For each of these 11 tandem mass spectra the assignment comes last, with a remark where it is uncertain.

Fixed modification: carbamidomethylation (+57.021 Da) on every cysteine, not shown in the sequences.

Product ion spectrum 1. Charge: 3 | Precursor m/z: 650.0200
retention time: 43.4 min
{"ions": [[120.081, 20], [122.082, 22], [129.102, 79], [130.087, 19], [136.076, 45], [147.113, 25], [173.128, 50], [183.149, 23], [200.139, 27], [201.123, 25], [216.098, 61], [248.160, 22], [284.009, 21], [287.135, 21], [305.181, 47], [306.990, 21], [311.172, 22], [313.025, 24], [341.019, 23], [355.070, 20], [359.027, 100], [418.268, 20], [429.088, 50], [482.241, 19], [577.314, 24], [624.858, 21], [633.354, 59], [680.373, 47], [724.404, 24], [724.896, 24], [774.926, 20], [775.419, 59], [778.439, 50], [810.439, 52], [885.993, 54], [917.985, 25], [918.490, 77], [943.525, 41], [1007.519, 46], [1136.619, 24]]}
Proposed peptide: ISQATAQIKNLM[+15.9949]SQLGTK
Match confidence: 0.99
Modifications: oxidation on M12; Matched intensity: 53%; Species: Homo sapiens; Observed mass: 1947.038 Da; Residues whose order the peaks leave open: A6-Q7, I8-K9, N10-M12, S13-Q14
Fragment ions: 129.102 [y1-H2O], 130.087 [y1-NH3], 147.113 [y1], 173.128 [a2], 201.123 [b2], 248.160 [y2], 287.135 [int. SQA], 305.181 [y3], 311.172 [b3-H2O], 418.268 [y4], 624.858 [y11²⁺], 633.354 [y6], 680.373 [y12-NH3²⁺], 724.404 [y13²⁺], 774.926 [y14²⁺], 778.439 [y15-CH4SO²⁺], 810.439 [y15²⁺], 885.993 [y17-CH4SO²⁺], 917.985 [y17²⁺], 943.525 [y9-CH4SO], 1007.519 [y9]

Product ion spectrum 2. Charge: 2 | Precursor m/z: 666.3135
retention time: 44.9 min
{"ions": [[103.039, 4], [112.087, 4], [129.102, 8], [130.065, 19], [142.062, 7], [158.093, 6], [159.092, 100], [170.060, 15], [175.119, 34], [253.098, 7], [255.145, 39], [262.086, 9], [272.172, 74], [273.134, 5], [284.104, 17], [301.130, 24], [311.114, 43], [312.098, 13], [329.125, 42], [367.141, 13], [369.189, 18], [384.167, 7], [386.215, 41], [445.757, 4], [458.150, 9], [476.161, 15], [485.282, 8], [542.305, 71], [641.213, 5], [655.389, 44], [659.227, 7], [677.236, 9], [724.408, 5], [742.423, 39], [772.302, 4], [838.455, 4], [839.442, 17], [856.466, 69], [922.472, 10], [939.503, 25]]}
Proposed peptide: [+43.0058]-N[+0.9840]WMNSLGVNPR
Match confidence: 0.99
Modifications: carbamylation on the N-terminus and deamidation on N1; Matched intensity: 68%; Species: Homo sapiens; Observed mass: 1330.612 Da; Residues whose order the peaks leave open: N1-M3
Fragment ions: 112.087 [imm. R-NH3], 158.093 [y1-NH3], 159.092 [imm. W], 175.119 [y1], 255.145 [y2-NH3], 272.172 [y2], 369.189 [y3-NH3], 386.215 [y3], 458.150 [b3-H2O], 476.161 [b3], 485.282 [y4], 542.305 [y5], 655.389 [y6], 659.227 [b5-H2O], 677.236 [b5], 724.408 [y7-H2O], 742.423 [y7], 838.455 [y8-H2O], 839.442 [y8-NH3], 856.466 [y8]

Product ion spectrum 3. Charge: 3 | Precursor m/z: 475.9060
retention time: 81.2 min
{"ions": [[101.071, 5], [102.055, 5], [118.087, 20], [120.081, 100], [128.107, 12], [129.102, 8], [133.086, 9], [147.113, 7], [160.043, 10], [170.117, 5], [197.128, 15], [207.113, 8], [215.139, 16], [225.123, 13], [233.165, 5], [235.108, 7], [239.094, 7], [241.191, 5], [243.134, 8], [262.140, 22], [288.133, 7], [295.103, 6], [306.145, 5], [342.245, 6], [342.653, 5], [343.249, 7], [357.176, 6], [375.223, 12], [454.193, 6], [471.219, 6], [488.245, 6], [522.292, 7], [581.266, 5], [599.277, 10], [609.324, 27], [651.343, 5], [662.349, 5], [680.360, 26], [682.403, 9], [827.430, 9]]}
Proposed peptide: [+42.0106]-SLNNQFASFIDK
Match confidence: 0.99
Modifications: acetylation on the N-terminus; Matched intensity: 71%; Species: Homo sapiens; Observed mass: 1424.696 Da; Residues whose order the peaks leave open: S1-L2
Fragment ions: 101.071 [imm. Q], 102.055 [a1], 120.081 [imm. F], 129.102 [y1-H2O], 147.113 [y1], 207.113 [int. SF-CO], 215.139 [a2], 225.123 [b2-H2O], 235.108 [int. SF], 243.134 [b2], 262.140 [y2], 288.133 [int. FAS-H2O], 306.145 [int. FAS], 357.176 [b3], 375.223 [y3], 454.193 [b4-NH3], 471.219 [b4], 522.292 [y4], 581.266 [b5-H2O], 599.277 [b5], 609.324 [y5], 662.349 [y6-H2O], 680.360 [y6], 827.430 [y7]

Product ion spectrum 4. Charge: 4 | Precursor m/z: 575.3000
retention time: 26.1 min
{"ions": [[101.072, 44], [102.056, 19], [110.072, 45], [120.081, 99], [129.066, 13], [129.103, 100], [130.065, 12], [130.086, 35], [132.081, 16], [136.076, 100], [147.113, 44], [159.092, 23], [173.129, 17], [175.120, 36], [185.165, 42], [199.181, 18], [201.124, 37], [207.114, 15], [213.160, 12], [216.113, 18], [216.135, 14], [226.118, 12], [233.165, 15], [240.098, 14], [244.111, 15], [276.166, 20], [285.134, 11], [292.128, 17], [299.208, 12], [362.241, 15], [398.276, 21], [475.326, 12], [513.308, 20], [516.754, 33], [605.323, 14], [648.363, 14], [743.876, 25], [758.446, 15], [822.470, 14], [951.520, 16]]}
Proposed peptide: KGIVDQSQQAYQEAFEISKK selected as M+1
Match confidence: 0.90
Modifications: none; Matched intensity: 51%; Species: Homo sapiens; Observed mass: 2297.171 Da (M+1 peak); Residues whose order the peaks leave open: K1-I3, Q6-Q12, A14-E16, S18-K19
Fragment ions: 101.072 [imm. Q], 102.056 [imm. E], 120.081 [imm. F], 129.103 [y1-H2O], 130.086 [y1-NH3], 136.076 [imm. Y], 147.113 [y1], 299.208 [b3], 362.241 [y3], 398.276 [b4], 475.326 [y4], 513.308 [b5], 822.470 [y7], 951.520 [y8]

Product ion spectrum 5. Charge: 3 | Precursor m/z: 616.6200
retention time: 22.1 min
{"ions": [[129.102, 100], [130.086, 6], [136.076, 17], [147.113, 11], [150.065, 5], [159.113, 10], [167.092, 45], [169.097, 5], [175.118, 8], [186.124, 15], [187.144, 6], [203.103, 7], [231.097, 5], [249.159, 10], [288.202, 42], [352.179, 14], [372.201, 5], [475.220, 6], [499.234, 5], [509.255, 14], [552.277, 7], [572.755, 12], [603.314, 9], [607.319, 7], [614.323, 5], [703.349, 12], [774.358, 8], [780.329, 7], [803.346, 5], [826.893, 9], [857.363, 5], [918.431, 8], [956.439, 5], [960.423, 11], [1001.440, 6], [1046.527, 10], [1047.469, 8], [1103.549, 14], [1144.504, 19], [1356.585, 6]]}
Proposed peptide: [+42.0106]-HPSKPDPSGECNPDLR
Match confidence: 0.90
Modifications: acetylation on the N-terminus; Matched intensity: 22%; Species: Homo sapiens; Observed mass: 1846.838 Da; Residues whose order the peaks leave open: H1-K4, P5-D6, P7-S8, G9-E10, N12-D14
Fragment ions: 175.118 [y1], 288.202 [y2], 572.755 [y10²⁺], 614.323 [y5], 774.358 [y6], 960.423 [y8], 1144.504 [y10], 1356.585 [y12]

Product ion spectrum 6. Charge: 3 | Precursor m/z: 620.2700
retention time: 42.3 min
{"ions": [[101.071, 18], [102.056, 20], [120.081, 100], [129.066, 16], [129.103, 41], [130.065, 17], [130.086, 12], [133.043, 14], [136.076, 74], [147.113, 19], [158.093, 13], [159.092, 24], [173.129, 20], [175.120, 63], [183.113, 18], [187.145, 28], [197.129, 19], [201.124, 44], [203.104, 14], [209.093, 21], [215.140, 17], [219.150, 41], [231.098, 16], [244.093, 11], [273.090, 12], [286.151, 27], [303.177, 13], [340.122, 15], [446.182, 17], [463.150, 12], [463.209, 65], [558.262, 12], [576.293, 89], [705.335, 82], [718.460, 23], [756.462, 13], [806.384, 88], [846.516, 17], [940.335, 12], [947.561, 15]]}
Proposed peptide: [+43.0058]-M[+15.9949]TNGFSGADLTEICQR
Match confidence: 0.90
Modifications: carbamylation on the N-terminus and oxidation on M1; Matched intensity: 61%; Species: Homo sapiens; Observed mass: 1857.788 Da; Residues whose order the peaks leave open: M1-L10
Fragment ions: 101.071 [imm. Q], 102.056 [imm. E], 120.081 [imm. F], 129.066 [int. GA], 133.043 [imm. C(cam)], 158.093 [y1-NH3], 175.120 [y1], 187.145 [int. LT-CO], 197.129 [int. LT-H2O], 203.104 [int. TE-CO], 215.140 [int. LT], 231.098 [int. TE], 244.093 [int. GAD], 286.151 [y2-NH3], 303.177 [y2], 446.182 [y3-NH3], 463.209 [y3], 576.293 [y4], 705.335 [y5], 806.384 [y6]

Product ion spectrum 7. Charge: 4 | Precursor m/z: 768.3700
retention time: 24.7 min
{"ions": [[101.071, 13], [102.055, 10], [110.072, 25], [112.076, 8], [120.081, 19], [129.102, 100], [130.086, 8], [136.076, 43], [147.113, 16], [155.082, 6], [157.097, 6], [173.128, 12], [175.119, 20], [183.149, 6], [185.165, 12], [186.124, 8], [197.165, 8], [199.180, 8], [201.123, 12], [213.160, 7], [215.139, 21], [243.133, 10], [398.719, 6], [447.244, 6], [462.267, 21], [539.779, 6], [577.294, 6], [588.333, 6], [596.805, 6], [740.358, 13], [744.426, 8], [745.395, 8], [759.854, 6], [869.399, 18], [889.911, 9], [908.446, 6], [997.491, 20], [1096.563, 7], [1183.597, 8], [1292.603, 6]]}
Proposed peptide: KLLEAHEEQNVDSYTESVKEYDSISR selected as M+1
Match confidence: 0.80
Other candidates: KLLEAHEEQN[+0.9840]VDSYTESVKEYDSISR (0.10)
Species: Homo sapiens; Observed mass: 3069.451 Da (M+1 peak)
Fragment ions for the first candidate: 101.071 [imm. Q], 102.055 [imm. E], 110.072 [imm. H], 136.076 [imm. Y], 175.119 [y1], 462.267 [y4], 539.779 [b9²⁺], 577.294 [y5], 596.805 [b10²⁺], 740.358 [y6], 869.399 [y7], 889.911 [y15²⁺], 997.491 [y8], 1096.563 [y9], 1183.597 [y10]

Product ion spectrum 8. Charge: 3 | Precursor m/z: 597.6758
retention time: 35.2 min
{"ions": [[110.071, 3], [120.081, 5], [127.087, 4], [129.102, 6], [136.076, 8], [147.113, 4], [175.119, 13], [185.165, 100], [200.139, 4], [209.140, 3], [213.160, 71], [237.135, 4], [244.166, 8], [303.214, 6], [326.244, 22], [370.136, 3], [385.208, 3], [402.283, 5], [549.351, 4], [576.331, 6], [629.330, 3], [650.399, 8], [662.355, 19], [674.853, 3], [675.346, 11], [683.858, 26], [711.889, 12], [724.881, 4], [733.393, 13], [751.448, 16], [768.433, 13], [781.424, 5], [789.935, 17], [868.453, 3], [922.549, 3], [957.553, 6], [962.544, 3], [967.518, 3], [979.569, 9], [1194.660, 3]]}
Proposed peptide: LVLVGDGGTGK[+43.0058]TTFVKR
Match confidence: 0.99
Modifications: carbamylation on K11; Matched intensity: 76%; Species: Homo sapiens; Observed mass: 1790.006 Da; Residues whose order the peaks leave open: L1-V2, G5-D6, G7-T9
Fragment ions: 120.081 [imm. F], 175.119 [y1], 185.165 [a2], 213.160 [b2], 303.214 [y2], 326.244 [b3], 385.208 [int. LVGD], 402.283 [y3], 549.351 [y4], 650.399 [y5], 674.853 [y13-H2O²⁺], 675.346 [y13-NH3²⁺], 683.858 [y13²⁺], 724.881 [y14-NH3²⁺], 733.393 [y14²⁺], 751.448 [y6], 781.424 [y15-NH3²⁺], 789.935 [y15²⁺], 922.549 [y7], 962.544 [y8-NH3], 979.569 [y8], 1194.660 [y11]

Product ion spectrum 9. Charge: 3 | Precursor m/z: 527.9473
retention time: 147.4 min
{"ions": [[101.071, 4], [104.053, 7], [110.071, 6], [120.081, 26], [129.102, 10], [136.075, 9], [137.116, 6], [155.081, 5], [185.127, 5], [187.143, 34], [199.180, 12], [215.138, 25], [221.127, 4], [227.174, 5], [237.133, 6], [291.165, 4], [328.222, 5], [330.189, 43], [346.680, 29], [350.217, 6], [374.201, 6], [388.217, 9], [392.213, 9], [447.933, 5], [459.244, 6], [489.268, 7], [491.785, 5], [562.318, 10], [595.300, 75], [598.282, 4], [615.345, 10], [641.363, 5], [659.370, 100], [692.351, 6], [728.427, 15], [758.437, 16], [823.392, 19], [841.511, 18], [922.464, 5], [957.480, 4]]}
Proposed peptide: VHLMNPMVPGLTGSK selected as M+1
Match confidence: 0.90
Modifications: none; Matched intensity: 72%; Species: Homo sapiens; Observed mass: 1580.820 Da (M+1 peak); Residues whose order the peaks leave open: V1-H2, M4-N5, G10-L11, G13-K15
Fragment ions: 104.053 [imm. M], 110.071 [imm. H], 129.102 [y1-H2O], 155.081 [int. PG], 187.143 [int. LT-CO], 215.138 [int. LT], 237.133 [b2], 291.165 [y3], 330.189 [y7²⁺], 346.680 [b6²⁺], 350.217 [b3], 374.201 [y4-H2O], 392.213 [y4], 562.318 [y6], 595.300 [b5], 641.363 [y7-H2O], 659.370 [y7], 692.351 [b6], 758.437 [y8], 823.392 [b7], 922.464 [b8]

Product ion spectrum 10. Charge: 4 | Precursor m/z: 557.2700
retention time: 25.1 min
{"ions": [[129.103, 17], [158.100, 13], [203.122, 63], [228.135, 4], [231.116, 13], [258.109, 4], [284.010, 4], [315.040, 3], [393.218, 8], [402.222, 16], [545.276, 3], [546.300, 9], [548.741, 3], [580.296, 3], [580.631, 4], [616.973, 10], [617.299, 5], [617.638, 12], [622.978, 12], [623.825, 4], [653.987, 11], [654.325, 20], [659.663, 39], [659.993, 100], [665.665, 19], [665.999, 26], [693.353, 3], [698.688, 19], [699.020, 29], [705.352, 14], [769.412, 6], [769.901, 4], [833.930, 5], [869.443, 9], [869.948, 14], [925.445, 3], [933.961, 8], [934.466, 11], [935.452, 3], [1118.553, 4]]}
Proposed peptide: MVQ[+0.9840]EAEKYKAEDEKQRDK
Match confidence: 0.50
Other candidates: MVQEAEKYKAEDEKQRDK selected as M+1 (0.40)
Species: Homo sapiens; Observed mass: 2225.051 Da
Fragment ions for the first candidate: 129.103 [y1-H2O], 203.122 [a2], 231.116 [b2], 393.218 [y6-H2O²⁺], 402.222 [y6²⁺], 546.300 [y4], 622.978 [y15³⁺], 623.825 [y10²⁺], 665.999 [y16³⁺], 699.020 [y17³⁺], 705.352 [y11²⁺], 769.412 [y12²⁺], 833.930 [y13²⁺], 869.443 [y14²⁺], 869.948 [y14²⁺ iso1], 925.445 [y15-NH3²⁺], 933.961 [y15²⁺], 934.466 [y15²⁺ iso1], 1118.553 [y9]

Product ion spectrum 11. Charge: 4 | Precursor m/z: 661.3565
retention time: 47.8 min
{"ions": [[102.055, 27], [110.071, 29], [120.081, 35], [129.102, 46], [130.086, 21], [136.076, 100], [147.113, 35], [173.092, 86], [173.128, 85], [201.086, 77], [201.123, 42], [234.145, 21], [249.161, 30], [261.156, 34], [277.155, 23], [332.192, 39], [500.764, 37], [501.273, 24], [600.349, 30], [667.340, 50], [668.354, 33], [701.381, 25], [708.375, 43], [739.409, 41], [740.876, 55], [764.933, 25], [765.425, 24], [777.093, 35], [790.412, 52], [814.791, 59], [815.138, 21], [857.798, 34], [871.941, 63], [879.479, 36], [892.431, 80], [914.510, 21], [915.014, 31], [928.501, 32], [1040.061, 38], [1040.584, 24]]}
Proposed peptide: AEIIHHLADLLTDQRDEILLANK selected as M+1
Match confidence: 0.80
Other candidates: AEIIHHLADLLTDQ[+0.9840]RDEILLANK (0.05)
Species: Homo sapiens; Observed mass: 2641.397 Da (M+1 peak)
Fragment ions for the first candidate: 102.055 [imm. E], 110.071 [imm. H], 129.102 [y1-H2O], 130.086 [y1-NH3], 147.113 [y1], 173.092 [a2], 201.086 [b2], 261.156 [y2], 332.192 [y3], 500.764 [b9²⁺], 600.349 [y10²⁺], 701.381 [b6], 708.375 [y12²⁺], 764.933 [y13²⁺], 914.510 [y16²⁺], 915.014 [y16²⁺ iso1]

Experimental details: Origin (species): Homo sapiens. The proteins had been digested by trypsin. Fragmentation technique: HCD.